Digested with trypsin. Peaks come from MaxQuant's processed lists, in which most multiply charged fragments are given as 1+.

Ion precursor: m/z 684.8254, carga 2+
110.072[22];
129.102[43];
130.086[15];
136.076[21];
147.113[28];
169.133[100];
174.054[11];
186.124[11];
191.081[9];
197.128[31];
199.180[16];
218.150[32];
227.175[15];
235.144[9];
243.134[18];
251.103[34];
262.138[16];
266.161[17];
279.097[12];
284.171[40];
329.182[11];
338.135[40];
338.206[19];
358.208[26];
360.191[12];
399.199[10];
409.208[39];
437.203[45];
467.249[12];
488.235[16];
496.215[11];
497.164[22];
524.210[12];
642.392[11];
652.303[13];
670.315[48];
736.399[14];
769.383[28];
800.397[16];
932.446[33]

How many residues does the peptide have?
Residues: 12.

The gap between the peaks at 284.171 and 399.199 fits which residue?
It works out to 115.028, which fits aspartate (D) (residue mass 115.027).

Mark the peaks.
{"y1 +K": 147.113, "y2 +H": 284.171, "y3 +D": 399.199, "y6 +GVD": 670.315, "y7 +V": 769.383, "y8 +Y": 932.446, "b3 +(pyro)-QEP": 338.135, "b4 +V": 437.203, "y1-H2O": 129.102, "y1-NH3": 130.086, "y2-H2O": 266.161, "y4-H2O": 496.215, "y6-H2O": 652.303, "a4": 409.208, "int(PVY)": 360.191, "immonium H": 110.072, "immonium Y": 136.076}

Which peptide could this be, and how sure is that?
(pyro)-QEPVYVGVDDHK
P(correct): 98%

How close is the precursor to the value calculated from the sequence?
The theoretical m/z is 684.8251, which gives an error of +0.4 ppm.

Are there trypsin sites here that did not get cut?
No, none.

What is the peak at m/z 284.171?
The ion y2 accounts for m/z 284.171: the last 2 residues (HK), charge 1+.

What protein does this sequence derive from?
ATP-dependent RNA helicase (SFRICE_012483, A0A2H1WR84, Spodoptera frugiperda), residues 891 to 902 (not unique: other genes encoding it, 1).